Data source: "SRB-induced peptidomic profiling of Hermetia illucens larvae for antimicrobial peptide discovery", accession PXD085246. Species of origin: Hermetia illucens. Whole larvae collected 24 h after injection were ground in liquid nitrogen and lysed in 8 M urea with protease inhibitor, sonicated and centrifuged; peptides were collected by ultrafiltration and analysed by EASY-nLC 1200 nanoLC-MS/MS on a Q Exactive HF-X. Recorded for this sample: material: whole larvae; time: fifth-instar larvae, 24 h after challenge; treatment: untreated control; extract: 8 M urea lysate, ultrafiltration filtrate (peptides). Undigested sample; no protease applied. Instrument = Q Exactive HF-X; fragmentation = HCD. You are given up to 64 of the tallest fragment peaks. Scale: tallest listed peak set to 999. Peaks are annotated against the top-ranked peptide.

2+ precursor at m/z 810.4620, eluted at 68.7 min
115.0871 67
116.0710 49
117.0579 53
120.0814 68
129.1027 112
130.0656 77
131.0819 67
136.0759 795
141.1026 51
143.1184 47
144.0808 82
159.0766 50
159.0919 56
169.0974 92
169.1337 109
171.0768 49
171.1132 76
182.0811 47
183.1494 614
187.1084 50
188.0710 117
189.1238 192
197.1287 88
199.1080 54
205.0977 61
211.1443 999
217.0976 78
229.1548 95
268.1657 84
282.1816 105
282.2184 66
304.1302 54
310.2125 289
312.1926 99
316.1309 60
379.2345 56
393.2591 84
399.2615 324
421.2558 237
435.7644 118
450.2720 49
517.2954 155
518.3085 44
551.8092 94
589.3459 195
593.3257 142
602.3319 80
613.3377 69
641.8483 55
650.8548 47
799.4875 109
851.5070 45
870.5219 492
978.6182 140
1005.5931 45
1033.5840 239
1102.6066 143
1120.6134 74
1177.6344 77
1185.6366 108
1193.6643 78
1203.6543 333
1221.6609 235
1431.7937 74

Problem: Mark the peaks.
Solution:
136.0759  imm. Y
141.1026  internal PA-CO
143.1184  a2
169.0974  internal PA
171.1132  b2
183.1494  internal PL-CO
189.1238  y2
199.1080  internal TP
211.1443  internal PL
282.1816  internal APL
310.2125  internal PLV
312.1926  internal TPL
379.2345  internal PAPL
393.2591  a4
399.2615  y4
421.2558  b4
435.7644  b9(2+)
450.2720  internal PAPLA
517.2954  b10(2+)
518.3085  b5
551.8092  b11-H2O(2+)
589.3459  b6
602.3319  b12-H2O(2+)
613.3377  internal PAPLAY
650.8548  b13-H2O(2+)
799.4875  b8
870.5219  b9
1005.5931  a10
1033.5840  b10
1102.6066  y11
1120.6134  b11
1193.6643  a12
1203.6543  b12-H2O
1221.6609  b12
1431.7937  b14

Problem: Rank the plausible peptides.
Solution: GLLHPAPLAYSTPLVA (99%)

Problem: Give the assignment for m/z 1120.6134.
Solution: That's b11 at m/z 1120.6134, in other words the first 11 residues (GLLHPAPLAYS), charge 1+.

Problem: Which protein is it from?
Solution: Larval cuticle protein A2B (HERILL_LOCUS6310, A0A7R8YT67), residues 41 to 56.